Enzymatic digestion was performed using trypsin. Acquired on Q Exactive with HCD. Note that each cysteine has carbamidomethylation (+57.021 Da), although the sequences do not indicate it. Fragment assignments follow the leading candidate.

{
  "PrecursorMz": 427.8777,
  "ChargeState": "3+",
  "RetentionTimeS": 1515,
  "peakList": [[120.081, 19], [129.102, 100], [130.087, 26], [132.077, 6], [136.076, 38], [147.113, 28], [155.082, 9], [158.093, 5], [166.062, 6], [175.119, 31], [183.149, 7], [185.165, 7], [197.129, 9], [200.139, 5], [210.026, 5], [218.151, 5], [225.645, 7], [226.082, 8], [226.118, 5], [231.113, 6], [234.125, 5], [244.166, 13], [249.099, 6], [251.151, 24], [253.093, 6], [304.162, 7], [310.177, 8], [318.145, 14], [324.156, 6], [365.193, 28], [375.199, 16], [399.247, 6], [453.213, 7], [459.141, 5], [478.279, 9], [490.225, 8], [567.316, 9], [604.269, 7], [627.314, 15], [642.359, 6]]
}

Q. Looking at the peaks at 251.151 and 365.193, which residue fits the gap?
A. The difference is 114.042, which corresponds to asparagine (N), residue mass 114.043.

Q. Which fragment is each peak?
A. y1-NH3 = 158.09, y1 = 175.12, b2 = 251.15, y2 = 304.16, b3 = 365.19, y3 = 375.20, b4 = 478.28, y4 = 490.23, y5 = 604.27

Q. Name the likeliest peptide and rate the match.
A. IHNIAENDAER
Certainty: 99%

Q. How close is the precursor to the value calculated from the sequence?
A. From the calculated m/z, 427.8776, an error of +0.3 ppm follows.

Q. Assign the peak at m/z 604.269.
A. The signal at m/z 604.269 corresponds to y5, namely the last 5 residues (NDAER), charge 1+.